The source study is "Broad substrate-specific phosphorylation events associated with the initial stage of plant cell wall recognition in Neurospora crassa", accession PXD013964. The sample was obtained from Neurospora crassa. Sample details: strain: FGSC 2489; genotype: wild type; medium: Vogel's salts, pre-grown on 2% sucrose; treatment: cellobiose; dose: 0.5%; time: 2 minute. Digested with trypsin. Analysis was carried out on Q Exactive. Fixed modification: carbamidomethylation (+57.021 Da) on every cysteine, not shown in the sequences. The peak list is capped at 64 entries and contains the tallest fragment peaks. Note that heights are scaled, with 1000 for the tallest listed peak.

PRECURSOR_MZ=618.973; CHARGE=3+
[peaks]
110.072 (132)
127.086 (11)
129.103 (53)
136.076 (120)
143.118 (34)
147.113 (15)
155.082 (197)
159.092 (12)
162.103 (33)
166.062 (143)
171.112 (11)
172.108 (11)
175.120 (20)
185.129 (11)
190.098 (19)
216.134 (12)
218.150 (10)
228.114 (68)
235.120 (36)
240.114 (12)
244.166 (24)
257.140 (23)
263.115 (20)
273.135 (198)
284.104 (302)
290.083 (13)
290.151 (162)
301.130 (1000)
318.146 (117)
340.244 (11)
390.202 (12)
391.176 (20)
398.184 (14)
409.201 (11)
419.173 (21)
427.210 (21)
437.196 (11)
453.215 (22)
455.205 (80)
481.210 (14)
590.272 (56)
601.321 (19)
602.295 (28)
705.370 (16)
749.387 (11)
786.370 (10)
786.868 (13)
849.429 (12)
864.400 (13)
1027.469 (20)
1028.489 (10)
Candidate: GIIAEESKYDSEETRK
Reliability: fairly confident
Modified residues: none
Formula: C78H127N21O31
Intensity explained: 9%
Bond coverage: 6 of 15
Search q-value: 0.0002
Source protein: P-loop containing nucleoside triphosphate hydrolase protein (NCU00102, Q7RYM6)
Location: 193-208
Residues the ladder does not order: G1-I2, A4-K8, S11-R15
Matched peaks:
  129.10 y1-H2O
  136.08 immonium Y
  143.12 a2
  147.11 y1
  171.11 b2
  749.39 y6
  786.37 y13^2
  786.87 y13^2 M+1
  864.40 y7
  1027.47 y8